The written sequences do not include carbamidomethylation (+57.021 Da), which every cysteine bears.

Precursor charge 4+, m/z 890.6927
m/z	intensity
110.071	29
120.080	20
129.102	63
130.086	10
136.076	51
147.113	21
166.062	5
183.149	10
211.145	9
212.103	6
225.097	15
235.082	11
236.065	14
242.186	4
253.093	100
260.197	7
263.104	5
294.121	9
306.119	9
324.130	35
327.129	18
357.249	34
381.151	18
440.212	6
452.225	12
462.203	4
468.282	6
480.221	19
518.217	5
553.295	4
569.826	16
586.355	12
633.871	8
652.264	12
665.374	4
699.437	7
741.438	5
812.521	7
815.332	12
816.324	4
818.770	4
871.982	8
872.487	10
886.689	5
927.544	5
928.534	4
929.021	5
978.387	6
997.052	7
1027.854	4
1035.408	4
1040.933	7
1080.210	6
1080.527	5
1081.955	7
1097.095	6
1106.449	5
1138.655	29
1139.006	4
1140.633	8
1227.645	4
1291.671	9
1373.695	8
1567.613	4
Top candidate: DHAGVGDYYGAFDAQHIFDTLKPNDLITQPLK (99%)
Mods: none
Calculated monoisotopic mass: 3558.7419 Da
Precursor error: -0.1 ppm
Intensity explained: 88%
Bond coverage: 21 of 31
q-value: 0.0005
Stretches of unproven order: D1-H2, G6-D7, F12-Q15, F18-L21, P23-N24, T28-Q29
Annotated peaks: 253.093 -> b2, 129.102 -> y1-H2O, 136.076 -> Y immonium, 324.130 -> b3, 357.249 -> y3, 110.071 -> H immonium, 1138.655 -> y10, 147.113 -> y1, 120.080 -> F immonium, 480.221 -> b5, 381.151 -> b4, 327.129 -> int. PND, 569.826 -> y10++, 225.097 -> a2, 815.332 -> b8, 586.355 -> y5, 452.225 -> a5, 652.264 -> b7, 235.082 -> b2-H2O, 183.149 -> int. PL-CO, 130.086 -> y1-NH3, 872.487 -> y15++ isotope, 1291.671 -> y23++, 211.145 -> int. PL, 306.119 -> b3-H2O, 871.982 -> y15++, 633.871 -> y11++, 1081.955 -> b20-H2O++, 699.437 -> y6, 997.052 -> y17++, 260.197 -> y2, 812.521 -> y7, 440.212 -> int. PNDL, 978.387 -> b9, 468.282 -> y4-NH3, 212.103 -> int. PN, 518.217 -> b10++, 927.544 -> y8, 1106.449 -> b11, 263.104 -> int. FD, 1139.006 -> b21-NH3++, 928.534 -> y16++, 1227.645 -> y21++, 242.186 -> y2-H2O, 1035.408 -> b10, 818.770 -> y21+++, 462.203 -> b5-H2O, 553.295 -> int. PNDLI

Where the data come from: The proteins underwent trypsin digestion. Mass spectrometer: Q Exactive. Fragmentation method: HCD.